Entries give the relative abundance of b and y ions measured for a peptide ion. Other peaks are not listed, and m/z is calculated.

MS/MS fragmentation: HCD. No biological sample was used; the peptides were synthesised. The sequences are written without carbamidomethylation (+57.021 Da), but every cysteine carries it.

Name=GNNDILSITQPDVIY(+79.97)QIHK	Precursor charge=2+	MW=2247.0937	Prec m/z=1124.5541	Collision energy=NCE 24
peak,m/z,INTENSITY,assignment
1,284.17,5,y2
2,514.23,17,b5
3,627.31,8,b6
4,714.34,6,b7
5,768.34,6,y5
6,811.40,5,y13²⁺
7,827.43,16,b8
8,867.94,6,y14²⁺
9,924.49,5,y15²⁺
10,928.47,7,b9
11,1051.50,6,b18²⁺
12,1056.53,16,b10
13,1192.58,100,y9
14,1320.63,6,y10
15,1421.68,61,y11
16,1534.77,15,y12
17,1621.80,37,y13
$$$$

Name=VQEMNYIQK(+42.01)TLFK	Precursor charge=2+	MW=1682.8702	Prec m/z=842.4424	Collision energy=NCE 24
peak,m/z,INTENSITY,assignment
1,147.11,13,y1
2,228.13,72,b2
3,294.18,17,y2
4,357.18,55,b3
5,407.27,15,y3
6,488.22,13,b4
7,508.31,24,y4
8,602.26,9,b5
9,639.31,2,b10²⁺
10,664.36,10,y10²⁺
11,678.42,29,y5
12,728.88,6,y11²⁺
13,765.32,19,b6
14,792.91,20,y12²⁺
15,806.48,67,y6
16,878.41,10,b7
17,919.56,73,y7
18,1006.47,4,b8
19,1082.62,44,y8
20,1176.57,6,b9
21,1196.67,61,y9
22,1327.71,67,y10
23,1456.75,100,y11
24,1537.77,3,b12
$$$$

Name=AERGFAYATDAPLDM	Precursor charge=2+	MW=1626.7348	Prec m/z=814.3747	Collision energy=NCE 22
peak,m/z,INTENSITY,assignment
1,150.06,2,y1
2,265.09,11,y2
3,357.19,1,b3
4,475.22,100,y4
5,541.75,10,b10²⁺
6,546.26,13,y5
7,561.28,3,b5
8,577.27,15,b11²⁺
9,625.79,17,b12²⁺
10,632.32,10,b6
11,661.29,3,y6
12,682.34,10,b13²⁺
13,739.85,30,b14²⁺
14,762.33,7,y7
15,795.38,16,b7
16,833.37,6,y8
17,866.42,17,b8
18,967.46,10,b9
19,996.43,4,y9
20,1067.47,1,y10
21,1082.49,19,b10
22,1153.53,98,b11
23,1363.66,7,b13
24,1478.69,1,b14
$$$$